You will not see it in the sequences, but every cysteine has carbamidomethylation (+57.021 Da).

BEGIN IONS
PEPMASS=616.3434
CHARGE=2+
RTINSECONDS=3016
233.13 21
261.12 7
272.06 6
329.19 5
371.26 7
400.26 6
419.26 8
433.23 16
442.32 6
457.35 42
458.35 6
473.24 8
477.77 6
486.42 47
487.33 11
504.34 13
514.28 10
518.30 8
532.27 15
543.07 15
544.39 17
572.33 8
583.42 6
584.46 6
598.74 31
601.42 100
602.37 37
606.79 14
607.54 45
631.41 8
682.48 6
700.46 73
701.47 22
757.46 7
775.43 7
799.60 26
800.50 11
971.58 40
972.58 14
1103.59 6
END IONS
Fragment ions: y4 = 457.35, y5 +S = 544.39, y6 +G = 601.42, y7 +V = 700.46, y8 +V = 799.60, y8^2+ = 400.26, y10 +GD = 971.58, y10^2+ = 486.42, y11^2+ +I = 543.07, b2 +FI = 261.12, b4 +GD = 433.23, b5 +V = 532.27, b6 +V = 631.41, b8 +GS = 775.43, y6-18 = 583.42, y7-18 = 682.48, b5-18 = 514.28, b8-18 = 757.46, a2 = 233.13, a5 = 504.34, prec-18^2+ = 607.54, y4 M+1 = 458.35, y6 M+1 = 602.37, y7 M+1 = 701.47, y8 M+1 = 800.50, y10 M+1 = 972.58
Suggested sequence: FIGDVVGSPGRK
Estimated probability: 0.99
Runners-up: none in contention
Modified residues: none; Mass error: +0.1 ppm; Cleavages seen: 7 of 11; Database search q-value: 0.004; Protein: Metallophosphoesterase (HNR31_003386, A0A7V9Z9P2); Residues: 5-16; Species: Thermaerobacillus caldiproteolyticus; Peptide ends: one end was not made by the enzyme

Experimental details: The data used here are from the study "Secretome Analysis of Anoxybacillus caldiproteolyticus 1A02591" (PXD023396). The material is from Thermaerobacillus caldiproteolyticus. Proteins were subjected to digestion with trypsin. Spectra were recorded on LTQ Orbitrap Elite using CID fragmentation. The fragment scans are low resolution (about ±0.5 m/z).